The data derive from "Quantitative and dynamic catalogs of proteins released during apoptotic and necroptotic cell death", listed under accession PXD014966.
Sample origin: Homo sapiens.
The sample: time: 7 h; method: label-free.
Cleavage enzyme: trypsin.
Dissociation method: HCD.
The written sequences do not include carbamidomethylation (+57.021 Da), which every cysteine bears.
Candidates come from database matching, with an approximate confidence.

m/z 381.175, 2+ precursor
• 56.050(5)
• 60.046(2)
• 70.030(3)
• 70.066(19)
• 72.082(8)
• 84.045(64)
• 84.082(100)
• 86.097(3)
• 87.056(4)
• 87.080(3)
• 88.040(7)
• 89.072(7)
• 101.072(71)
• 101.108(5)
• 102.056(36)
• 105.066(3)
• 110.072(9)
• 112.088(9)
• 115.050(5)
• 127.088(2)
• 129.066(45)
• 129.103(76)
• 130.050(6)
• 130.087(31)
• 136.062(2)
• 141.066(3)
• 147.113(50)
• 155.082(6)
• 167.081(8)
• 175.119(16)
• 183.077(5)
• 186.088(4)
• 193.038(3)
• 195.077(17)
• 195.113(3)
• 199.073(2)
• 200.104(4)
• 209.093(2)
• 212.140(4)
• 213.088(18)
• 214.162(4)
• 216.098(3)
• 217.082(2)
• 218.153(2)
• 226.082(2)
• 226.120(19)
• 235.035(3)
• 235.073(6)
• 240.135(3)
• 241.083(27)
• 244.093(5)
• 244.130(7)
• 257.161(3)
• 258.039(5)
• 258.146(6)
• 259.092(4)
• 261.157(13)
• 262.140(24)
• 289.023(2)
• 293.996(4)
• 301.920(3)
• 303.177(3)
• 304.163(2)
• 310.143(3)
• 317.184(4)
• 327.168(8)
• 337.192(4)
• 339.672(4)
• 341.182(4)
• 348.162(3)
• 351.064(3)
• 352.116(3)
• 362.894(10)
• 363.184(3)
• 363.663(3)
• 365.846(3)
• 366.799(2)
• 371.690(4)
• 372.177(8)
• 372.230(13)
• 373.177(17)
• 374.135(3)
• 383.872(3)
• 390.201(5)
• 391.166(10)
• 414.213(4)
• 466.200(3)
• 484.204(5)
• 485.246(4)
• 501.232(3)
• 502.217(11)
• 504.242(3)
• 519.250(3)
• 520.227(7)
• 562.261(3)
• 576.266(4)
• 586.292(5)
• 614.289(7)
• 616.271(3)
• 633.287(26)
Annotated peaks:
m/z 147.113: y1 +K
m/z 261.157: y2 +N
m/z 390.201: y3 +E
m/z 576.266: y5 +GE
m/z 633.287: y6 +G
m/z 129.066: b2 +GA
m/z 186.088: b3 +G
m/z 129.103: y1-H2O
m/z 130.087: y1-NH3
m/z 244.130: y2-NH3
m/z 373.177: y3-NH3
m/z 501.232: y4-H2O
m/z 502.217: y4-NH3
m/z 101.072: a2
m/z 226.082: internal GGE-H2O
m/z 244.093: internal GGE
m/z 84.045: imm(E-H2O)
m/z 84.082: imm(K-NH3)
m/z 87.056: imm(N)
m/z 101.108: imm(K)
m/z 102.056: imm(E)
Suggested sequence: GAGGEENK (prob. 98%)
PTMs: none; Formula: C29H48N10O14; Matched intensity: 56%; Cleavages seen: 5 of 7; Neutral mass: 760.335 Da; Order taken from the database: G1-A2, G4-E5